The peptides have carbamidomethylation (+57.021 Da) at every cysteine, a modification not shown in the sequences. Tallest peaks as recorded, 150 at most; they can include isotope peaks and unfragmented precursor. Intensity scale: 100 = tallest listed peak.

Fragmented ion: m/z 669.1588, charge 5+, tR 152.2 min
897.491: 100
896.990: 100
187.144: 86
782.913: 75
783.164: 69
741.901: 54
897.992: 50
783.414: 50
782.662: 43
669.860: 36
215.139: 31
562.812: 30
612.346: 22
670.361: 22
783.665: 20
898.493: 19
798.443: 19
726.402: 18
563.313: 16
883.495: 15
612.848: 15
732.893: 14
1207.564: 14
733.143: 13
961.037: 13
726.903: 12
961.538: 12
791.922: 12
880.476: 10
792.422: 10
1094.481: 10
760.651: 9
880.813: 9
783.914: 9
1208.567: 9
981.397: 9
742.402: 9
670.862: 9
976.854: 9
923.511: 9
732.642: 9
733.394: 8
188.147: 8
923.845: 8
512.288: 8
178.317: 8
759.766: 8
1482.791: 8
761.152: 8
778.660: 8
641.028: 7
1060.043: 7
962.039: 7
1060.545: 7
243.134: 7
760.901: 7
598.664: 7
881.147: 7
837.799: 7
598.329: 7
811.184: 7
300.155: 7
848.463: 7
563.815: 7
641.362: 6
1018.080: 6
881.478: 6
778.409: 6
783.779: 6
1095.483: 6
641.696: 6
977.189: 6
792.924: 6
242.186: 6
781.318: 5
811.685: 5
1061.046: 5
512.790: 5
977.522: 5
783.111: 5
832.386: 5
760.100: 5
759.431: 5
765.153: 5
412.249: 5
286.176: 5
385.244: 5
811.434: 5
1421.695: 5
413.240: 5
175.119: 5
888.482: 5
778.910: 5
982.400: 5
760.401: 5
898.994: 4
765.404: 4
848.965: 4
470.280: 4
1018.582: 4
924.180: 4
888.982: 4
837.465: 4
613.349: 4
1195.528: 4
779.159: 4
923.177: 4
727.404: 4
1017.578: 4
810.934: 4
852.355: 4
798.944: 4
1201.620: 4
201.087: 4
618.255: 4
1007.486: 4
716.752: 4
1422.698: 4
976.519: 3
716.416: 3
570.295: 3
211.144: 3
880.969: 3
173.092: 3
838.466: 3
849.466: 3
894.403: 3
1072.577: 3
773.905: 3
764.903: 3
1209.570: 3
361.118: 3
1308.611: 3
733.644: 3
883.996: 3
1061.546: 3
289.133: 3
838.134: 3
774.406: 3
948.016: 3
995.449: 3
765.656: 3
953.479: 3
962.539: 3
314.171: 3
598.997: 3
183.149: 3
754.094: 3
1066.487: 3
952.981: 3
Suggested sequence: unassigned

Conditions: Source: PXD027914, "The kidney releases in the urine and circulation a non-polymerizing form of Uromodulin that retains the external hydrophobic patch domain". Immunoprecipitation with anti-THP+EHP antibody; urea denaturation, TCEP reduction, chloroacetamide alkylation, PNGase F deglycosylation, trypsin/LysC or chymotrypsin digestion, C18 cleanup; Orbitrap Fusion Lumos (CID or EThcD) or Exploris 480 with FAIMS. Experimental condition: organism: Homo sapiens; method: Orbitrap Fusion Lumos, trypsin digest, EThcD. Protein digestion was performed with trypsin. The technique used to fragment the peptides was HCD.